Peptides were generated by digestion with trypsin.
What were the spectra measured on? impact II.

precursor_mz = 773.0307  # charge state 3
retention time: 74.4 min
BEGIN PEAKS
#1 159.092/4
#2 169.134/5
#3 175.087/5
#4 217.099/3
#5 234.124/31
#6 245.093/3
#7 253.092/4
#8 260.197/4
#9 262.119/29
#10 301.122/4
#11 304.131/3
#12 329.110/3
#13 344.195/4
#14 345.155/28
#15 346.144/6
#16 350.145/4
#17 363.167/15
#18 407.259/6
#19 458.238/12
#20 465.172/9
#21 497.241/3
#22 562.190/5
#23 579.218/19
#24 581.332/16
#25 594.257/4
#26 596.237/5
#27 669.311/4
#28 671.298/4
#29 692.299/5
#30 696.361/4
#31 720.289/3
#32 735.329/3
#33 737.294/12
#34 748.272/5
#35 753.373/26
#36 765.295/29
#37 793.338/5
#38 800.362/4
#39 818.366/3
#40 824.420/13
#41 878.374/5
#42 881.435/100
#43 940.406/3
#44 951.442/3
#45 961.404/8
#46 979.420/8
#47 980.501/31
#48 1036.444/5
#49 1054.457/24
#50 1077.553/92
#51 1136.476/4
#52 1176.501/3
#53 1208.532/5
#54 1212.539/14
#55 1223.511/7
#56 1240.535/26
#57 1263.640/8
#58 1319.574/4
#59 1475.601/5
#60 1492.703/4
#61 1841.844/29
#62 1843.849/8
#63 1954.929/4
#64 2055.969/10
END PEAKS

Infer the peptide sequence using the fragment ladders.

Precursor m/z = 773.0307, charge = 3+, neutral mass = 2316.070 Da.

y series | from C-terminus | start H2O + H+ (19.018):
y2 260.197: +241.179 = a gap that may be K + L/I (this step gives no order)
y3 407.259: +147.062 = F
y5 581.332: +174.073 = tentatively S + S
y6 696.361: +115.029 = D
y7 753.373: +57.012 = G
y8 824.420: +71.047 = A
y9 881.435: +57.015 = G
y10 980.501: +99.066 = V
y11 1077.553: +97.052 = P
y12 1263.640: +186.087 = W
y14 1492.703: +229.063 = a gap that may be D + N (this step gives no order)
y ion 1841.844: +349.141 = a gap that may be W + Y (this step gives no order)
y ion 1954.929: +113.085 = L/I
y ion 2055.969: +101.040 = T
MH+ minus the last y ion: 261.11 = a gap that may be F + N (this step gives no order)

For the b series, read from the N-terminus and start from a proton (1.007):
b2 262.119: +261.112 = a gap that may be F + N (this step gives no order)
b3 363.167: +101.048 = T
b ion 940.406: +577.239 = a stretch that the mass alone does not identify
b ion 1054.457: +114.051 = N
b ion 1240.535: +186.078 = W

From b 940.406, y 1492.703 and the neutral mass: 115.02 = D

Together the steps give [261.112]TL[349.141]DNWPVGAGD[174.073]F[241.179], with each open stretch written as its mass. Mass does not tell L from I, so L stands for either.

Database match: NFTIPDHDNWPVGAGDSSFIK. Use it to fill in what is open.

261.112 Da is NF, whose residues add up to 261.111.
349.141 Da is PDH, whose residues add up to 349.139.
174.073 Da is SS, whose residues add up to 174.064.
241.179 Da is IK, whose residues add up to 241.179.
Whole peptide: calculated 2316.081 Da, measured 2316.070.

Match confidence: firm, 99%
Explained peaks: immonium W = 159.092, a2 = 234.124, b2-NH3 = 245.093, internal-DH = 253.092, y2 = 260.197, b2 = 262.119, b3-H2O = 345.155, b3-NH3 = 346.144, internal-PDH = 350.145, b3 = 363.167, y3 = 407.259, b4-H2O = 458.238, internal-PDHD = 465.172, internal-PDHDN = 579.218, y5 = 581.332, b11 2+ = 669.311, b6-NH3 = 671.298, y6 = 696.361, y7 = 753.373, internal-PDHDNW = 765.295, y8 = 824.420, y9 = 881.435, b8 = 940.406, y10 = 980.501, b9-H2O = 1036.444, b9 = 1054.457, y11 = 1077.553, a10 = 1212.539, b10-NH3 = 1223.511, b10 = 1240.535, y12 = 1263.640, b11-H2O = 1319.574, y14 = 1492.703, y17 = 1841.844, y18 = 1954.929, y19 = 2055.969